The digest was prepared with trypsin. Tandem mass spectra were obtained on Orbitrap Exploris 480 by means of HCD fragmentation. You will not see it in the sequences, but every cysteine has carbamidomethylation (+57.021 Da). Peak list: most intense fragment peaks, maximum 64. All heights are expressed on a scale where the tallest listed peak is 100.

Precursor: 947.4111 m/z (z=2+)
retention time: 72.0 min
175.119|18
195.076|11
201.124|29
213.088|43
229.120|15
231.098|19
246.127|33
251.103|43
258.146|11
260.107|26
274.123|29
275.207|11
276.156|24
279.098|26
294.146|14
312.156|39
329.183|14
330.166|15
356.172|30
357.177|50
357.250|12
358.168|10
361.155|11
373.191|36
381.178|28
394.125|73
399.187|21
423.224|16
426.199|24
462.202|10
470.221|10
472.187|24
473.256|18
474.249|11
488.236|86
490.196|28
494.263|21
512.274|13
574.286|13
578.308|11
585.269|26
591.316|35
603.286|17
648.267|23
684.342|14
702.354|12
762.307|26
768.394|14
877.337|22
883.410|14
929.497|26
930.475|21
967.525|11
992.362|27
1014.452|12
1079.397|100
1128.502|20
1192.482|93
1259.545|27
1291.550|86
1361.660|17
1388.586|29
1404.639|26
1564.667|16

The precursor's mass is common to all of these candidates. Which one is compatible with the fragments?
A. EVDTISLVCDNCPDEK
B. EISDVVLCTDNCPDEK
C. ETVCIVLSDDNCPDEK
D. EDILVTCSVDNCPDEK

Select C (ETVCIVLSDDNCPDEK). Counting the matched b and y ions gives 6 for A, 7 for B, 16 for C and 5 for D.

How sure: very high
Peak assignments: y2 +EK 276.156, y4 +PD 488.236, y5 +C 648.267, y6 +N 762.307, y7 +D 877.337, y8 +D 992.362, y9 +S 1079.397, y10 +L 1192.482, y11 +V 1291.550, y12 +I 1404.639, y13 +C 1564.667, b2 +ET 231.098, b3 +V 330.166, b4 +C 490.196, b5 +I 603.286, b6 +V 702.354, y2-H2O 258.146, y4-H2O 470.221, b2-H2O 213.088, b3-H2O 312.156, b4-H2O 472.187, b5-H2O 585.269, b6-H2O 684.342, b12-H2O 1388.586, a4 462.202, TV internal 201.124, CI-CO internal 246.127, VC internal 260.107, CI internal 274.123, TVC internal 361.155, VCI internal 373.191